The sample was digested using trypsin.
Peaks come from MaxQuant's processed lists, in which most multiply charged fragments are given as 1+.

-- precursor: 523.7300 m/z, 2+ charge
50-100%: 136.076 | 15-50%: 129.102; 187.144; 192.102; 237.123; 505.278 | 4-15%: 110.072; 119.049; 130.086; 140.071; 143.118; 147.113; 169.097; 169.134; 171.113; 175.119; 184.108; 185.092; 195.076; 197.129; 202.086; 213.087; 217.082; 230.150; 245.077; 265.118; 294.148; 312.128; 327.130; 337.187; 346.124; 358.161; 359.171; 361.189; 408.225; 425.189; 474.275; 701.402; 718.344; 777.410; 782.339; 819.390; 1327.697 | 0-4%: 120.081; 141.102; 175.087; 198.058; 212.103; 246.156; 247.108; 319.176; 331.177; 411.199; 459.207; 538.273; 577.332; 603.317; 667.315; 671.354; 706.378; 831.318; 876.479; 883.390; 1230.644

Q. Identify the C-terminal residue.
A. K (lysine).

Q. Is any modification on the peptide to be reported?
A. Yep: oxidation on M7.

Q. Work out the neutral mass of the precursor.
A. 1045.445 Da. Working: subtract the proton mass 1.00728 from the m/z, then multiply by 2.

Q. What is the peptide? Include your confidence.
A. YTDELMM[Oxidation]K [firm, 98%]

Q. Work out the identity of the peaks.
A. immonium Y 136.076 | y1-H2O 129.102 | a2 237.123 | y2 294.148 | y1 147.113 | y6-CH4SO 718.344 | y1-NH3 130.086 | y7-CH4SO 819.390 | y3 425.189 | internal DEL 358.161 | y2-CH4SO 230.150 | y3-CH4SO 361.189 | b2 265.118 | y6 782.339 | internal TDE 346.124 | y4-CH4SO 474.275 | y4 538.273 | y7 883.390 | internal TDEL 459.207 | y5-CH4SO 603.317 | b2-H2O 247.108 | y5 667.315